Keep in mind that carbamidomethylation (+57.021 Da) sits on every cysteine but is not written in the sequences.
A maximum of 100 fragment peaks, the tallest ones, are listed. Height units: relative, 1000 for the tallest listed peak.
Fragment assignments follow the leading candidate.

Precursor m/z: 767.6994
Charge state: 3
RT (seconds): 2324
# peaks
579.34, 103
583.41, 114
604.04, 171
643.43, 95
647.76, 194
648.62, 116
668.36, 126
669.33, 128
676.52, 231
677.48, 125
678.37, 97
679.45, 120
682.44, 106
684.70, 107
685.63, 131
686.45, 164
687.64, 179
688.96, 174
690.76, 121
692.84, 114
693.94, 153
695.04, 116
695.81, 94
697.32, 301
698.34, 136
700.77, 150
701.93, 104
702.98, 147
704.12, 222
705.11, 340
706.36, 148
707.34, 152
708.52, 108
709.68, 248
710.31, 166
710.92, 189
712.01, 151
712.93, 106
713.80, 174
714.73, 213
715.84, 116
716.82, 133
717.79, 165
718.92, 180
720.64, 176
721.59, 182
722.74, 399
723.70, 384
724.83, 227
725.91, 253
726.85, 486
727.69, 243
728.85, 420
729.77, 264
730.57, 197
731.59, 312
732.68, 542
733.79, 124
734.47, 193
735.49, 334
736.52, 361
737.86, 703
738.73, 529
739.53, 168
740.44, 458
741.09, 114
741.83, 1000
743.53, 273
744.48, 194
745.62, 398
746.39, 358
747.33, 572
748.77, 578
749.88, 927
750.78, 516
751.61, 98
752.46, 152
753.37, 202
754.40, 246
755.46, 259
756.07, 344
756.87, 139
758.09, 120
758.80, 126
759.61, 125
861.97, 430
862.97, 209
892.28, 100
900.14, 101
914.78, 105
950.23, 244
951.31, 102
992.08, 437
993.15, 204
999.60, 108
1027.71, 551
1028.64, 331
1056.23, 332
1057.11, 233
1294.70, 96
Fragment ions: 579.34 y6, 697.32 y13(2+), 748.77 y21(3+), 583.41 b11(2+), 1294.70 b12, 647.76 b12(2+), 676.52 b13(2+), 705.11 b14(2+), 861.97 b16(2+), 992.08 b18(2+), 1027.71 b19(2+), 1056.23 b20(2+)
What it could be: {"GVEVTVGHEQEEGGKWPYAGTA": "very low"}

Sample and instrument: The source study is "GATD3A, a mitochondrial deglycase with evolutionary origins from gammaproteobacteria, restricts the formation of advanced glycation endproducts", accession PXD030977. The material is from Mus musculus. The digestion used trypsin. The spectra come from Orbitrap Fusion Lumos, and fragmentation was by CID. Expect fragment mass errors of up to 0.5 m/z.